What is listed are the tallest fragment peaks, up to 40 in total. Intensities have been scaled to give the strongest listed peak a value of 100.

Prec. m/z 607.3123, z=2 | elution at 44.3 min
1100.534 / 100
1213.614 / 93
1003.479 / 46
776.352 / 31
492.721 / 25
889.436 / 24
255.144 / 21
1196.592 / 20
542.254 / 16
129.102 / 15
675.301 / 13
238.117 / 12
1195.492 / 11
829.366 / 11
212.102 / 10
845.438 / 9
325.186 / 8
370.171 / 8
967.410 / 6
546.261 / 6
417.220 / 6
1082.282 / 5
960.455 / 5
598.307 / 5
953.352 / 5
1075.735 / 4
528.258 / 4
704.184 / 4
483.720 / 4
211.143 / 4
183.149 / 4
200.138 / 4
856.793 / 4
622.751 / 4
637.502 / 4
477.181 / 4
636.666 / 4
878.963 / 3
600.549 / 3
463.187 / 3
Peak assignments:
y3 417.220
y4 546.261
y5 675.301
y6 776.352
y7 889.436
y8 1003.479
y9 1100.534
b2 211.143
b3 325.186
y9-NH3 2+ 542.254
a2 183.149
precursor-H2O 2+ 598.307
precursor 1213.614
internal PN 212.102
Plausible peptides:
  LPNLTEEQRN, 0.99
Molecular formula: C50H84N16O19 | Calculated mass: 1212.6099 Da | Precursor error: +0.2 ppm | Measured neutral mass: 1212.610 Da

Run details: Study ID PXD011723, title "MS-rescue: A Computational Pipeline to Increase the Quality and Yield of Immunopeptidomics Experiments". Source species: Homo sapiens. The analysis was done without digesting the sample with a protease. Source instrument: Orbitrap Fusion Lumos.